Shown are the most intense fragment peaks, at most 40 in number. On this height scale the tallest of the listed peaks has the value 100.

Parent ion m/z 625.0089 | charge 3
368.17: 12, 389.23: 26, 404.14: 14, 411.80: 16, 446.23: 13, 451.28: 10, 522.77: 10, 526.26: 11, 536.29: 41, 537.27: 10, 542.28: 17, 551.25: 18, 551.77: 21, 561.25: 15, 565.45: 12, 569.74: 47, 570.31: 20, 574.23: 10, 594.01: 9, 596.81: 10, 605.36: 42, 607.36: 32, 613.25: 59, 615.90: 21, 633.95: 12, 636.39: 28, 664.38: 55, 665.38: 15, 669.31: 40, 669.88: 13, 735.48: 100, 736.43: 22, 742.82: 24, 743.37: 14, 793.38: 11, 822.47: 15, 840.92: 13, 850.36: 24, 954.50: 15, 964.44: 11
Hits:
1) (tmtpro)-LFAVSSNDAGAFTLR	almost certain
Modified residues: a TMTpro tag on the N-terminus
Calculated monoisotopic mass: 1872.0066 Da
Mass error: -0.9 ppm
Cleavages seen: 11 of 14
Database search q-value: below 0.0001
Protein's organism: Streptomyces formicae
Precursor neutral mass: 1872.005 Da
Order not fixed by the main ion series: L1-F2, V4-S5, L14-R15
Peak assignments: y3 +TLR 389.23, y4 +F 536.29, y5 +A 607.36, y6 +G 664.38, y7^2 +A 368.17, y8 +D 850.36, y9 +N 964.44, y10^2 +S 526.26, b2 +(tmtpro)-LF 565.45, b3 +A 636.39, b5 +VS 822.47, b9^2 605.36, b10^2 +G 633.95, b11^2 +A 669.31, b12^2 +F 742.82, b13^2 +T 793.38, b14-H2O^2 840.92, y11^2 or b8^2 569.74, b4 or y7 735.48, y4+i 537.27, y6+i 665.38

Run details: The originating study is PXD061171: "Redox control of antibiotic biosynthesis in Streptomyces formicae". Species: Streptomyces formicae. Sample details: material: whole-cell biomass; medium: SFM agar; time: 5 days growth. The digesting enzyme was trypsin. The measurements used Orbitrap Eclipse as the mass spectrometer and CID for fragmentation. Fragment tolerance: 0.5 m/z.